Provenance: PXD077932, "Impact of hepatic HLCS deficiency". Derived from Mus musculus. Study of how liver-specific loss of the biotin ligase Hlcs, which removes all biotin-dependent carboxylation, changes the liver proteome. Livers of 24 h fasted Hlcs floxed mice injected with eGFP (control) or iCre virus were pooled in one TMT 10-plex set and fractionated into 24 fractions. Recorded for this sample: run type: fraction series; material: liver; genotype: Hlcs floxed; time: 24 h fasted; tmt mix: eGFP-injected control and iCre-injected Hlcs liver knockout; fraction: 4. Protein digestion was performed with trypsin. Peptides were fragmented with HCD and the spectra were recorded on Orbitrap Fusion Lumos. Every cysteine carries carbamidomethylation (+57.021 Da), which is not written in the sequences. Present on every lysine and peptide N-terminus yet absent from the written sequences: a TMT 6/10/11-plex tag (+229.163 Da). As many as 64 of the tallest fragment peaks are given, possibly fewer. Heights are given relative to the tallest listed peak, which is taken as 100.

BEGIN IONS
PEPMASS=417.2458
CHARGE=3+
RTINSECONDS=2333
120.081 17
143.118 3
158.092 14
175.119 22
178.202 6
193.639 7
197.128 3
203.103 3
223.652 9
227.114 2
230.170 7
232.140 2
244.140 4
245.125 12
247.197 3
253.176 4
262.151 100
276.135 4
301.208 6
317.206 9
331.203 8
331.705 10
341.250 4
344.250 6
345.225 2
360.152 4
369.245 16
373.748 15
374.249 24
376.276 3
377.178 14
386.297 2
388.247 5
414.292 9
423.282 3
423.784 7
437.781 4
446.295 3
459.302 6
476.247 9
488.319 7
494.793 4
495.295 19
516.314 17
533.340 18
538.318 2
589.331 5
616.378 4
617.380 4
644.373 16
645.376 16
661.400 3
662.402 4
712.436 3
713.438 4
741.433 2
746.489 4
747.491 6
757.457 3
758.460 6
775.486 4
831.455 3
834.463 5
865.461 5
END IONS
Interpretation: RFQLVDSR - 0.99
Modifications: only the fixed ones | Chemical formula: C52[13C]4H93N16[15N]O15 | Mass error: +1.1 ppm | Explained intensity: 52% | Bonds covered: 7 of 7 | Source protein: Thiosulfate sulfurtransferase (Tst, P52196) | Residues: 176-183 | Organism: Mus musculus | Measured neutral mass: 1248.716 Da | Order not fixed by the main ion series: none
Fragment assignments:
120.081 F immonium
158.092 y1-NH3
175.119 y1
193.639 b1++
230.170 whole tag
244.140 y2-H2O
245.125 y2-NH3
262.151 y2
276.135 internal FQ
331.203 b3++
360.152 y3-NH3
377.178 y3
476.247 y4
494.793 b6++
516.314 b2-NH3
533.340 b2
589.331 y5
644.373 b3-NH3
661.400 b3
757.457 b4-NH3